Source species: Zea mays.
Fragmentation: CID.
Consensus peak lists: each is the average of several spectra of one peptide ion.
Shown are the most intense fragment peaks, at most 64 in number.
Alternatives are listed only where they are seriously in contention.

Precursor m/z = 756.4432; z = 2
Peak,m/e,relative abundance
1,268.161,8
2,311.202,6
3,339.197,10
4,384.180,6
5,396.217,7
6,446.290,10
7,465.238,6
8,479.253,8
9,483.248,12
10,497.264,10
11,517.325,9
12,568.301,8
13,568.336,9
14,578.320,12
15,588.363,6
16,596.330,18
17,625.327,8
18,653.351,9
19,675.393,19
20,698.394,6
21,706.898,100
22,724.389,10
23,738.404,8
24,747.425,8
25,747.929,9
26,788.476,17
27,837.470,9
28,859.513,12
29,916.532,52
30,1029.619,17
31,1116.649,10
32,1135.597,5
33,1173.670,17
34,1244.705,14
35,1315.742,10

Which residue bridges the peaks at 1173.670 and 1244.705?
Between the peaks lies a gap of 71.035, matching alanine (A), for which the residue mass is 71.037.

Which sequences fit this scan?
#1 VPAAGSLGALSAASLVK, 0.99

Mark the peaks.
268.161	b3
311.202	a4
339.197	b4
384.180	internal PAAGS
396.217	b5
446.290	y4
465.238	b6-H2O
483.248	b6
497.264	internal PAAGSL
517.325	y5
568.336	a7
578.320	b7-H2O
588.363	y6
596.330	b7
653.351	b8
675.393	y7
706.898	y16^2+
724.389	b9
747.425	precursor-H2O^2+
747.929	precursor-H2O^2+ 13C
788.476	y8
837.470	b10
859.513	y9
916.532	y10
1029.619	y11
1116.649	y12
1135.597	b14-H2O
1173.670	y13
1244.705	y14
1315.742	y15

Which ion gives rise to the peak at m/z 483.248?
It is b6 at m/z 483.248: the first 6 residues (VPAAGS), charge 1+.

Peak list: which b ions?
b3, b4, b5, b6, b7, b8, b9 and b10.

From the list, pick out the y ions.
y4, y5, y6, y7, y8, y9, y10, y11, y12, y13, y14, y15 and y16.